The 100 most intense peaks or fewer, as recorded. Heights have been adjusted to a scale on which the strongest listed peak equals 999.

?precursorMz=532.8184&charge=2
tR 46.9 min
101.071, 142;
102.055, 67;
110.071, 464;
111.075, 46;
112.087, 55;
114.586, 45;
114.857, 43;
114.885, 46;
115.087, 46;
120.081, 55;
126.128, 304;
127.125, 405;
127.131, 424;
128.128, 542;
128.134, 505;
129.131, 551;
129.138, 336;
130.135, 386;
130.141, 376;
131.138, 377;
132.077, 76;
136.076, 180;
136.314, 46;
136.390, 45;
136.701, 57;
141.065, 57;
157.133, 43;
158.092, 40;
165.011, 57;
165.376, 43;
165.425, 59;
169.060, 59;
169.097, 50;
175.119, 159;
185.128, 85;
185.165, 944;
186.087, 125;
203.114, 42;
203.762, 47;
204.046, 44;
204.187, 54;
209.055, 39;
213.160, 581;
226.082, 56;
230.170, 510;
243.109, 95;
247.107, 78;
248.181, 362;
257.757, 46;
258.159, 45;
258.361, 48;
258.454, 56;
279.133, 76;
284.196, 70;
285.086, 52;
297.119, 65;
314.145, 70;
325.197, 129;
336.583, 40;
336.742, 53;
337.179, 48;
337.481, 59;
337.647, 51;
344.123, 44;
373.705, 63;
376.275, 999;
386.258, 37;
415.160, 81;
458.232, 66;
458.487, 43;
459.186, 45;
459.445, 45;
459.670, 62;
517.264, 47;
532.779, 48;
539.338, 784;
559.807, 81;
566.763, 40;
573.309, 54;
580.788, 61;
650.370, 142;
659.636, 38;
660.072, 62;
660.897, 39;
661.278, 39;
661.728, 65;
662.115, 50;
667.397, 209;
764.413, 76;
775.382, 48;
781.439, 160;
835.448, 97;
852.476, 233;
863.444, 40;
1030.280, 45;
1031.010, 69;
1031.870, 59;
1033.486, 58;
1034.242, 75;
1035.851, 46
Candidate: VLANQYK(+229.16)
ID confidence: secure, 98%
Mods: a TMT 6/10/11-plex tag on K7 | Chemical formula: C46[13C]4H82N11[15N]O13 | Calculated mass: 1063.6229 Da | Precursor mass error: -0.6 ppm | Intensity explained: 68% | Bonds covered: 5 of 6 | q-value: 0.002 | Source protein: Adenylosuccinate synthetase isozyme 2 (Adss2, P46664) | Location: 197-203 | Species: Mus musculus
Peak annotations: 376.275 [y1] | 185.165 [a2] | 539.338 [y2] | 213.160 [b2] | 129.131 [tag reporter] | 128.128 [tag reporter] | 230.170 [tag ion] | 128.134 [tag reporter] | 127.131 [tag reporter] | 127.125 [tag reporter] | 130.135 [tag reporter] | 131.138 [tag reporter] | 130.141 [tag reporter] | 129.138 [tag reporter] | 126.128 [tag reporter] | 852.476 [y5] | 667.397 [y3] | 136.076 [Y immonium] | 781.439 [y4] | 101.071 [Q immonium] | 650.370 [y3-NH3] | 186.087 [internal AN] | 835.448 [y5-NH3] | 243.109 [internal NQ] | 185.128 [internal LA] | 764.413 [y4-NH3] | 284.196 [b3] | 314.145 [internal ANQ] | 157.133 [internal LA-CO] | 158.092 [internal AN-CO]

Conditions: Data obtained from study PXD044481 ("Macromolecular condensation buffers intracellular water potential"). Sample organism: Mus musculus. Sample conditions: material: primary lung fibroblasts; tmt channels: control, hypoosmotic, hyperosmotic, low temperature, high temperature (duplicates) mixed in one run. Digested with trypsin. Precursors were fragmented using HCD; instrument: Q Exactive.